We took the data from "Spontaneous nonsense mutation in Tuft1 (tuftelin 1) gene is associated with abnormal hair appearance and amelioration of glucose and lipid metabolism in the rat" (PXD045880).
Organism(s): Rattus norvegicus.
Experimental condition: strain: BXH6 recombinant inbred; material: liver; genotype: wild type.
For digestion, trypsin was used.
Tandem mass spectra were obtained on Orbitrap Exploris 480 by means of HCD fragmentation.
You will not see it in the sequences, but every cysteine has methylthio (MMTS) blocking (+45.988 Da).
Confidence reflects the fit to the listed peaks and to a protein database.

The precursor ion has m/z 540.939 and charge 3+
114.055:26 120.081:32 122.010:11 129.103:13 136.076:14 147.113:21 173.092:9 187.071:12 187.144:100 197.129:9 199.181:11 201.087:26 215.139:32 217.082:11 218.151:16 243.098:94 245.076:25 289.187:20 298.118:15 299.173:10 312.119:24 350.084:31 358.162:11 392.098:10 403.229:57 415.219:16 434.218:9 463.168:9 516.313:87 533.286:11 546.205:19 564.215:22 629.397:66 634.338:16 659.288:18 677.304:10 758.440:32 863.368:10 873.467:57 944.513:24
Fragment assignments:
147.113: y(1) +K
218.151: y(2) +A
289.187: y(3) +A
403.229: y(4) +N
516.313: y(5) +I
629.397: y(6) +L
758.440: y(7) +E
873.467: y(8) +D
944.513: y(9) +A
215.139: b(2) +TI
415.219: b(4) +AE
564.215: b(5) +C
677.304: b(6) +L
863.368: b(8) +AD
129.103: y(1)-H2O
197.129: b(2)-H2O
546.205: b(5)-H2O
659.288: b(6)-H2O
187.144: a(2)
173.092: int AE-CO
187.071: int AD
201.087: int AE
217.082: int DE-CO
245.076: int DE
299.173: int INA
350.084: int AEC
358.162: int DEL
463.168: int IAEC
Best match: TIAECLADELINAAK, probability 99%
Modified residues: only the fixed ones | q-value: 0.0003 | From protein: Small ribosomal subunit protein uS7 (Rps5, F7FP79) | Neutral mass: 1619.795 Da | Stretches of unproven order: T1-I2, A3-E4